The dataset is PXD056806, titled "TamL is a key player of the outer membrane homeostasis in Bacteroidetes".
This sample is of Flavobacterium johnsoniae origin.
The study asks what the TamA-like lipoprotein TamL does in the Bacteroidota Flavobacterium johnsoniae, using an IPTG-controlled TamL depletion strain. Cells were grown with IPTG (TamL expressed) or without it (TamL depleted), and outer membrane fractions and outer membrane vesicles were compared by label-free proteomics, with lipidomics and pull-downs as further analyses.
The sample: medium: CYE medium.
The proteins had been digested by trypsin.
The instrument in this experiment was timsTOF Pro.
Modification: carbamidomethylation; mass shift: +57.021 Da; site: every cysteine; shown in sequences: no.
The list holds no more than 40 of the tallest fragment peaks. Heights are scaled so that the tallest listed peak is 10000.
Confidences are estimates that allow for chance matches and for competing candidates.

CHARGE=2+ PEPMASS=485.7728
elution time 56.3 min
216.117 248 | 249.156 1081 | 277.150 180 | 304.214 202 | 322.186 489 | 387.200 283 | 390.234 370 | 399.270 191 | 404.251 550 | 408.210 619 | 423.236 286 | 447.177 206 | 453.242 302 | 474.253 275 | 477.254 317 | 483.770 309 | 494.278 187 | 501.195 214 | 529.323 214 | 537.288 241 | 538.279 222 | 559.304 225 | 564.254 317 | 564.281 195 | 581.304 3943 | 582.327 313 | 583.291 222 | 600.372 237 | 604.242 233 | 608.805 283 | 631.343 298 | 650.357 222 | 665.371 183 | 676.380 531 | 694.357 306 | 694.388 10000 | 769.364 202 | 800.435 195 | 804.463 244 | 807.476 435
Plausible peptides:
#1 YILSATFR (confidence 0.99)
Modified residues: none
Elemental formula: C46H71N11O12
Theoretical neutral mass: 969.5284 Da
Error: +2.8 ppm
Explained intensity: 72%
Protein: TonB-linked outer membrane protein, SusC/RagA family (SAMN05444388_103166, A0A1M5KPX7)
Organism: Flavobacterium johnsoniae
Order taken from the database: F7-R8
Fragment matches:
- a2, 249.156
- b2, 277.150
- y2, 322.186
- b3, 390.234
- y3, 423.236
- precursor-NH3 2+, 477.254
- y4, 494.278
- y5-NH3, 564.281
- y5, 581.304
- b6-H2O, 631.343
- y6-H2O, 676.380
- y6, 694.388
- y7, 807.476